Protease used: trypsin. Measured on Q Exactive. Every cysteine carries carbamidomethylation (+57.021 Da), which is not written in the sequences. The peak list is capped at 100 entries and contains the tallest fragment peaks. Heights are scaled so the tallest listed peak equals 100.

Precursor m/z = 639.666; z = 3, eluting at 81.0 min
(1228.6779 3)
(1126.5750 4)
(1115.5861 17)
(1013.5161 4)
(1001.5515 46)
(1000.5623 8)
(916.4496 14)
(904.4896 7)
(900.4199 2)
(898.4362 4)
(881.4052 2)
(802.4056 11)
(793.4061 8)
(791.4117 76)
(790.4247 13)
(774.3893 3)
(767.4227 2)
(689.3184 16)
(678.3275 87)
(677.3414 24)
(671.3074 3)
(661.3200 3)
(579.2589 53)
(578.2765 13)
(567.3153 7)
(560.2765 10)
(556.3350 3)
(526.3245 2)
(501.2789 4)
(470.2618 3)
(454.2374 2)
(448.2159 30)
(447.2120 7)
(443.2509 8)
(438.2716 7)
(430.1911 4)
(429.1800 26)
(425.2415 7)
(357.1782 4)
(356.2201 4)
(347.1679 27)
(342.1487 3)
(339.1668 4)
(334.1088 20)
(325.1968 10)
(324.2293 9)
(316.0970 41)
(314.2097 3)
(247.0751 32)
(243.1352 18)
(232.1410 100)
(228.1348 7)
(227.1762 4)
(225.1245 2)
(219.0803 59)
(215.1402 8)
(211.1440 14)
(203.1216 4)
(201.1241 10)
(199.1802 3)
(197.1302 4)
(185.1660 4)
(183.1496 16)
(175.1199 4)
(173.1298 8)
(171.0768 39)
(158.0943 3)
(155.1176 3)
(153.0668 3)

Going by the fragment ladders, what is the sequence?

Neutral mass 1915.976 Da (precursor m/z 639.666, 3+).

y ladder from the C-terminus, baseline water + proton = 19.018:
y1 175.1199: +156.1021 = R
y2 232.1410: +57.0211 = G
y3 347.1679: +115.0269 = maybe D
y4 448.2159: +101.0480 = T
y5 579.2589: +131.0430 = M
y6 678.3275: +99.0686 = V
y7 791.4117: +113.0842 = L/I
y8 904.4896: +113.0779 = L/I
y9 1001.5515: +97.0619 = P
y10 1115.5861: +114.0346 = N
y11 1228.6779: +113.0918 = L/I
MH+ minus the last y ion: 688.31 = residues not identified by this step

The b ladder begins at 1.007 (a proton) and is read from the N-terminus:
b2 247.0751: +246.0678 = a gap, perhaps D + M
b3 334.1088: +87.0337 = S
b5 560.2765: +226.1677 = maybe L/I + L/I
b6 689.3184: +129.0419 = E
b7 802.4056: +113.0872 = L/I
b8 916.4496: +114.0440 = N
b10 1126.5750: +210.1254 = a gap, perhaps L/I + P

These steps get as far as (246.0678 Da)S(226.1677 Da)ELNPLLVMT(115.0269 Da)GR, leaving the gaps open. L stands for leucine or isoleucine, which have the same mass.

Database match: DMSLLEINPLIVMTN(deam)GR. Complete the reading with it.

246.0678: DM, 246.067 by calculation
226.1677: LL, 226.168 by calculation
115.0269: N(deam), 115.027 by calculation
Whole peptide: calculated 1915.975 Da, measured 1915.976.

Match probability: 0.99
Marked peaks:
175.12 y(1)
232.14 y(2)
347.17 y(3)
448.22 y(4)
579.26 y(5)
678.33 y(6)
791.41 y(7)
904.49 y(8)
1001.55 y(9)
501.28 y(9)²⁺
1115.59 y(10)
1228.68 y(11)
247.08 b(2)
334.11 b(3)
560.28 b(5)
689.32 b(6)
802.41 b(7)
916.45 b(8)
1126.58 b(10)
158.09 y(1)-NH3
774.39 y(7)-NH3
316.10 b(3)-H2O
429.18 b(4)-H2O
671.31 b(6)-H2O
898.44 b(8)-H2O
219.08 a(2)
173.13 internal SL-CO
183.15 internal PL-CO
199.18 internal LL-CO
201.12 internal SL
211.14 internal PL
215.14 internal LE-CO
225.12 internal LE-H2O
227.18 internal LL
228.13 internal IN
243.14 internal LE
314.21 internal SLL
324.23 internal PLI
339.17 internal EIN-H2O
356.22 internal LLE
357.18 internal EIN
438.27 internal INPL
443.25 internal SLLE
470.26 internal LEIN